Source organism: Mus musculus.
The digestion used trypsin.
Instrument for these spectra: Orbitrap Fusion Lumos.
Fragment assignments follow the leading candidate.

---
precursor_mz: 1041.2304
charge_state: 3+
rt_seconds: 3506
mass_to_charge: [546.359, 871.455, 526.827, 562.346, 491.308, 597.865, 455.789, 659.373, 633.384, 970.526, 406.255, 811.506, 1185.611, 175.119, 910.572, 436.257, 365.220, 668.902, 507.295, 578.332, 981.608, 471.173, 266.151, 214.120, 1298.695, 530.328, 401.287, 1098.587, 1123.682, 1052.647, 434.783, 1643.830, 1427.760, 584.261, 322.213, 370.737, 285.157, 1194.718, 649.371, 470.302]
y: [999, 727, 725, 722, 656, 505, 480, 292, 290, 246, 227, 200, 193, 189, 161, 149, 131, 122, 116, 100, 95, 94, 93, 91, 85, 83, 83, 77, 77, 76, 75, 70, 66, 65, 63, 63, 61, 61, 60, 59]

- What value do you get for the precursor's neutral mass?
  The expression (m/z − 1.00728) × 3 evaluates to 3120.669 Da.

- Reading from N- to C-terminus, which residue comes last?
  Arginine, symbol R.

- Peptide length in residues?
  Number of residues: 28.

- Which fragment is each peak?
  546.36 (b2), 871.46 (y7), 526.83 (b8(2+)), 562.35 (b9(2+)), 491.31 (b7(2+)), 597.87 (b10(2+)), 455.79 (b6(2+)), 659.37 (y5), 633.38 (b11(2+)), 970.53 (y8), 406.26 (b5(2+)), 811.51 (b5), 1185.61 (y10), 175.12 (y1), 910.57 (b6), 436.26 (internal PPAVA), 365.22 (internal PPAV), 668.90 (b12(2+)), 507.30 (internal PPAVAA), 981.61 (b7), 471.17 (internal PDEE), 266.15 (internal PPA), 214.12 (internal AAA), 1298.70 (y11), 530.33 (y4), 401.29 (y3), 1098.59 (y9), 1123.68 (b9), 1052.65 (b8), 1643.83 (y14), 584.26 (internal PDEEL), 322.21 (b3(2+)), 370.74 (b4(2+)), 285.16 (internal AAAA), 1194.72 (b10)

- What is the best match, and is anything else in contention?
  [+42.0106]-AK[+304.2071]PPAVAAAAAAAASEELSQVPDEELLR
Certainty: almost certain, 99%

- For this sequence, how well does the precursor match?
  m/z calculated: 1041.2282. Resulting error: +2.1 ppm.